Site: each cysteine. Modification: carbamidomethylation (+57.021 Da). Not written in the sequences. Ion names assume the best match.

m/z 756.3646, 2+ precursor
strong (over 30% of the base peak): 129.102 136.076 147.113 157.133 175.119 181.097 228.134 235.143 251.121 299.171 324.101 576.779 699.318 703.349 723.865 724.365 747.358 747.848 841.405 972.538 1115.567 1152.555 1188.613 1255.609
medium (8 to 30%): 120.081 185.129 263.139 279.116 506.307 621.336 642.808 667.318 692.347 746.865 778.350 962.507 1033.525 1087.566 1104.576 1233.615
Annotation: [(120.081, "imm(F)"), (129.102, "y1-H2O"), (147.113, "y1"), (251.121, "a2"), (279.116, "b2"), (747.358, "prec-H2O++"), (747.848, "prec-NH3++"), (962.507, "y8"), (1033.525, "y9"), (1104.576, "y10"), (1233.615, "y11")]
Assignment: FMEAAQADELMKK
Confidence in the match: fairly high
Mods: none

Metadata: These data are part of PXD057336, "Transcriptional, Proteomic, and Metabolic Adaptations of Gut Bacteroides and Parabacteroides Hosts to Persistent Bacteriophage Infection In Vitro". Protease: trypsin. The fragmentation method was HCD, and the measurements were made on Orbitrap Exploris 480.